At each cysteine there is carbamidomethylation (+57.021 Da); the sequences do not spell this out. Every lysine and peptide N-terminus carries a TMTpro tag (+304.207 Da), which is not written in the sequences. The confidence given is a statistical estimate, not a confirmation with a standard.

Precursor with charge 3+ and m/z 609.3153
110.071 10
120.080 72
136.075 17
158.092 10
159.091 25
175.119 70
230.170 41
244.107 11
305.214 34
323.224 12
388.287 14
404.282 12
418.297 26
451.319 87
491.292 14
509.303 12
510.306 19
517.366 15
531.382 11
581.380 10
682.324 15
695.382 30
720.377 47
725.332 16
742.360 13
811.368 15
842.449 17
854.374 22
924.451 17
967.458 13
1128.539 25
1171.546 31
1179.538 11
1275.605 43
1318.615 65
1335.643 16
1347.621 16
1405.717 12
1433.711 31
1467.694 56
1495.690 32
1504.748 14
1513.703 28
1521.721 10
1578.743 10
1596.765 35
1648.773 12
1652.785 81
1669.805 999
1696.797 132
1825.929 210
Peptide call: WFGFLEAQQAFR with a sodium ion in place of a proton (+21.982 Da); the site is not settled (confidence 0.90)
Protein match: Bifunctional glutamate/proline--tRNA ligase (Eprs1, Q8CGC7)
Residues: 150-161
Organism: Mus musculus
Explained peaks:
imm. F	120.080
y1-NH3	158.092
imm. W	159.091
y1	175.119
tag ion	305.214
b1	491.292
b3	695.382
y6	720.377
b4	842.449
y7-NH3	854.374
y8-NH3	967.458
y10-NH3	1171.546
y11-NH3	1318.615
y11	1335.643
a9	1405.717
b9	1433.711
b10	1504.748
parent	1825.929

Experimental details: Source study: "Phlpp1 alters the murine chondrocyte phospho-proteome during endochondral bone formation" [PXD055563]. Organism of origin: Mus musculus. Recorded for this sample: material: chondrocytes; extract: total protein (unenriched); fraction: 11. Enzyme: trypsin. Run on Orbitrap Fusion Lumos.